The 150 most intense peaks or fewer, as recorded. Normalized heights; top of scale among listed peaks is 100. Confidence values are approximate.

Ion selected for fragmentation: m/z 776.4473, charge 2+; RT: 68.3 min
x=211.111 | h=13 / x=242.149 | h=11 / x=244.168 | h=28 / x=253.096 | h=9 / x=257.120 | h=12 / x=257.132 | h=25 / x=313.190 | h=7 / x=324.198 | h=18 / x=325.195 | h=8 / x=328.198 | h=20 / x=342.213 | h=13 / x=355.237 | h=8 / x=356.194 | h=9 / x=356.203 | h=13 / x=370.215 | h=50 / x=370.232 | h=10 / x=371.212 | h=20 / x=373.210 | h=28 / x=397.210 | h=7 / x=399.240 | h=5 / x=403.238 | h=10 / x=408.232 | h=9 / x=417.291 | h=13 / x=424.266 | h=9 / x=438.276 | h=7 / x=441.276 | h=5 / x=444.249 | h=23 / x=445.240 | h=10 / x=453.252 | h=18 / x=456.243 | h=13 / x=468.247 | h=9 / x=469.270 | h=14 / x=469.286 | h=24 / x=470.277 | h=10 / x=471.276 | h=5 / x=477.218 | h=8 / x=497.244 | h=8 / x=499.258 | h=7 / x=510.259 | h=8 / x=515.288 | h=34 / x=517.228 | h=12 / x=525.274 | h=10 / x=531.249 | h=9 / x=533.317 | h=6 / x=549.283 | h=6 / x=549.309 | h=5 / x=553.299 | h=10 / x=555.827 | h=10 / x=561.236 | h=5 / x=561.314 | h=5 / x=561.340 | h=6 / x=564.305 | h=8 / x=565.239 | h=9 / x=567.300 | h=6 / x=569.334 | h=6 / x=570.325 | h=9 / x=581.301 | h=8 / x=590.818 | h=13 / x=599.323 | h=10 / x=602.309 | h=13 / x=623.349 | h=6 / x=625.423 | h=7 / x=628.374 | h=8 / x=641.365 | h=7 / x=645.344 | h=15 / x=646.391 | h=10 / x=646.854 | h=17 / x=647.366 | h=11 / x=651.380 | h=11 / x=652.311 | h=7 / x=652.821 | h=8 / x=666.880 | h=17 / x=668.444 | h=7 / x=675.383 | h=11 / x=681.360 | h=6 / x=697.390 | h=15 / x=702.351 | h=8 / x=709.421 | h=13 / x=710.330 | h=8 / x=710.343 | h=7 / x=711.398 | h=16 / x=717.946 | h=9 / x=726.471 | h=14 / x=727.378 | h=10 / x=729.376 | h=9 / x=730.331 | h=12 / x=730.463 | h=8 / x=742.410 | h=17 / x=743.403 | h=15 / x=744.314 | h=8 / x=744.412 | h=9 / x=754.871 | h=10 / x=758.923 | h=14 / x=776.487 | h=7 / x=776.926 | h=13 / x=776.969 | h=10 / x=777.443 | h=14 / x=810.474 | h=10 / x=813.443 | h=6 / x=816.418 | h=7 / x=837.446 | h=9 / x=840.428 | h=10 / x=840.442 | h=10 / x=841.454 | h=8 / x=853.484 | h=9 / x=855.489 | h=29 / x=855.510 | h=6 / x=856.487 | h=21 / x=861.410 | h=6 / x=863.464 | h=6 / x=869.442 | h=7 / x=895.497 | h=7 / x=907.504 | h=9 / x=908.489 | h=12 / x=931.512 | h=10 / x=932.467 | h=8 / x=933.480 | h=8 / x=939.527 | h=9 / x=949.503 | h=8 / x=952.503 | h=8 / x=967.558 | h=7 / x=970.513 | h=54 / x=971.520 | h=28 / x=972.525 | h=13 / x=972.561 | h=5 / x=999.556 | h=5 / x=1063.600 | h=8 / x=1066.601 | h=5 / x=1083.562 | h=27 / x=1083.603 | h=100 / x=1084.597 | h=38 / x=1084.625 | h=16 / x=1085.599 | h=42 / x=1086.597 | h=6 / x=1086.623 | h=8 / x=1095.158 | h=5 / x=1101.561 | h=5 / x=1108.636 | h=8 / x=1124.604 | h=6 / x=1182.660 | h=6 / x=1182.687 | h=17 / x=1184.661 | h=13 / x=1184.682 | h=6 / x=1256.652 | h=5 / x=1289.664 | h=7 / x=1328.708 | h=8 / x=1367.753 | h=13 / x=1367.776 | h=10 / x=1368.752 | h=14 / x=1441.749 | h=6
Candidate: IAGQVLDINLAAEPK (0.99)
Mods: none
Chemical formula: C69H118N18O22
Monoisotopic mass: 1550.8668 Da
Precursor error: +8.5 ppm
Explained intensity: 40%
Backbone bonds with an ion: 12 of 14
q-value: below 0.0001
From protein: Heterogeneous nuclear ribonucleoproteins C1/C2 (HNRNPC, P07910)
Residues: 75-89
Protein's organism: Homo sapiens
Observed mass: 1550.880 Da
Cleavage: one end was not made by the enzyme
Fragment annotation:
242.149: b3
244.168: y2
342.213: a4
356.194: internal AGQV
370.215: b4
373.210: y3
444.249: y4
456.243: internal QVLD
469.270: b5
515.288: y5
628.374: y6
646.854: y12-H2O^2+
647.366: y12-NH3^2+
675.383: y13-H2O^2+
697.390: b7
711.398: y14-NH3^2+
742.410: y7
810.474: b8
855.489: y8
856.487: y8 M+1
907.504: b9-NH3
952.503: y9-H2O
970.513: y9
971.520: y9 M+1
972.525: y9 M+2
1066.601: y10-NH3
1083.603: y10
1084.597: y10 M+1
1085.599: y10 M+2
1086.597: y10 M+3
1108.636: b11
1182.687: y11
1367.753: y13
1368.752: y13 M+1

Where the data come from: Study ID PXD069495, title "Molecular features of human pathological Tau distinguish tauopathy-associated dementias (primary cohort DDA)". The sample derives from Homo sapiens. Sample details: material: cerebral cortex; clinical group: chronic traumatic encephalopathy; extract: sarkosyl-insoluble fraction. Cleaved with trypsin. Data were collected on timsTOF Pro.